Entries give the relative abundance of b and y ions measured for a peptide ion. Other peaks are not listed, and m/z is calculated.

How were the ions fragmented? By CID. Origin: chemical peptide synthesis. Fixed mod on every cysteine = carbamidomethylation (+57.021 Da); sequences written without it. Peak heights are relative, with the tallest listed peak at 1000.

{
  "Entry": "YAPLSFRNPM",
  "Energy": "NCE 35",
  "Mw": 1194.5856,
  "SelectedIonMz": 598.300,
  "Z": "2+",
  "peaks": [[235.108, 13, "b2"], [247.111, 25, "y2"], [332.160, 7, "b3"], [361.154, 7, "y3"], [376.181, 1, "y6++"], [418.227, 2, "b7++"], [445.245, 20, "b4"], [475.248, 4, "b8++"], [481.250, 1000, "y8++"], [516.768, 34, "y9++"], [517.255, 34, "y4"], [523.775, 12, "b9++"], [532.277, 24, "b5"], [664.324, 44, "y5"], [679.345, 7, "b6"], [751.356, 81, "y6"], [835.446, 16, "b7"], [864.440, 12, "y7"], [949.489, 39, "b8"], [961.492, 62, "y8"], [1032.530, 1, "y9"], [1046.542, 1, "b9"]]
}

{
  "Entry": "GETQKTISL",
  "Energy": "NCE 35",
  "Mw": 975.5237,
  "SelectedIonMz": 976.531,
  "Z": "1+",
  "peaks": [[288.119, 11, "b3"], [332.218, 1, "y3"], [416.178, 52, "b4"], [433.266, 7, "y4"], [544.273, 125, "b5"], [561.361, 77, "y5"], [645.320, 215, "b6"], [689.419, 31, "y6"], [758.404, 1000, "b7"], [790.467, 98, "y7"], [845.436, 349, "b8"], [919.509, 1, "y8"]]
}

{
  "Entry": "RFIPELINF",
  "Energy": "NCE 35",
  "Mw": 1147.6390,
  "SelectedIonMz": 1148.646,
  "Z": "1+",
  "peaks": [[417.261, 163, "b3"], [506.297, 14, "y4"], [514.314, 40, "b4"], [635.340, 6, "y5"], [643.356, 1000, "b5"], [732.393, 299, "y6"], [756.440, 292, "b6"], [845.477, 66, "y7"], [869.524, 414, "b7"], [983.567, 914, "b8"], [992.545, 17, "y8"]]
}

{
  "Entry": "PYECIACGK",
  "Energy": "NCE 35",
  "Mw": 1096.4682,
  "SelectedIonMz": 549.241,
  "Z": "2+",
  "peaks": [[204.134, 39, "y2"], [218.105, 7, "y4++"], [261.123, 215, "b2"], [274.647, 2, "y5++"], [364.165, 174, "y3"], [390.166, 180, "b3"], [419.183, 6, "y7++"], [435.202, 267, "y4"], [500.715, 44, "y8++"], [663.281, 80, "b5"], [708.317, 393, "y6"], [734.318, 76, "b6"], [837.359, 1000, "y7"], [894.348, 48, "b7"], [951.370, 21, "b8"], [1000.423, 268, "y8"]]
}

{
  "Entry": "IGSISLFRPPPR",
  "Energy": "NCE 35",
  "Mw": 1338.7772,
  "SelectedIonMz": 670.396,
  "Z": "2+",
  "peaks": [[258.145, 48, "b3"], [272.172, 48, "y2"], [369.224, 100, "y3"], [371.229, 43, "b4"], [385.227, 30, "y6++"], [441.769, 62, "y7++"], [458.261, 39, "b5"], [466.277, 1000, "y4"], [485.285, 56, "y8++"], [486.287, 47, "b9++"], [534.814, 102, "b10++"], [571.345, 33, "b6"], [583.340, 31, "b11++"], [585.343, 140, "y10++"], [613.854, 115, "y11++"], [622.378, 90, "y5"], [718.413, 60, "b7"], [769.447, 66, "y6"], [874.515, 869, "b8"], [882.531, 28, "y7"], [969.563, 70, "y8"], [971.567, 49, "b9"], [1068.620, 19, "b10"], [1082.647, 2, "y9"], [1165.673, 130, "b11"], [1169.679, 1, "y10"], [1226.700, 4, "y11"]]
}